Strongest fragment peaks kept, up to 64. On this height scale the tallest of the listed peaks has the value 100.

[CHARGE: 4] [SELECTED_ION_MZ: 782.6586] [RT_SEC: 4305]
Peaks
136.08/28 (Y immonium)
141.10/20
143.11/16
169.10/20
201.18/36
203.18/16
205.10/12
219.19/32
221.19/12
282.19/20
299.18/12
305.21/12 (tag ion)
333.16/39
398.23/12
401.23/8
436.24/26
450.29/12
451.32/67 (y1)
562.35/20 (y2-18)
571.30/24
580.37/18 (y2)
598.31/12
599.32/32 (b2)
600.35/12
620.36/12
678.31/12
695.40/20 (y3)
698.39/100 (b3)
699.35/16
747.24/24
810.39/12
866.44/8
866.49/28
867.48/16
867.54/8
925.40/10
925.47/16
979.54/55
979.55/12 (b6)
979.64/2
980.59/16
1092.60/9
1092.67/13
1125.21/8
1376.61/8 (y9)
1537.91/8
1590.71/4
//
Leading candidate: (+304.21)-MYVPALIFGQLLTSSNYDDDEK(+304.21) - very likely, 90%
Molecular formula: C127[13C]14H219N31[15N]2O44S; Mass error: +0.3 ppm; Share of listed intensity explained: 34%; Cleavages seen: 7 of 21; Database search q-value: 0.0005; Protein's organism: Homo sapiens; Precursor neutral mass: 3126.605 Da

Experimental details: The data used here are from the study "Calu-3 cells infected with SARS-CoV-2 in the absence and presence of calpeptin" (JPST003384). Taxonomy: Homo sapiens. Experimental condition: strain: Calu-3; material: cells. Enzyme: trypsin. The instrument in this experiment was TripleTOF 5600.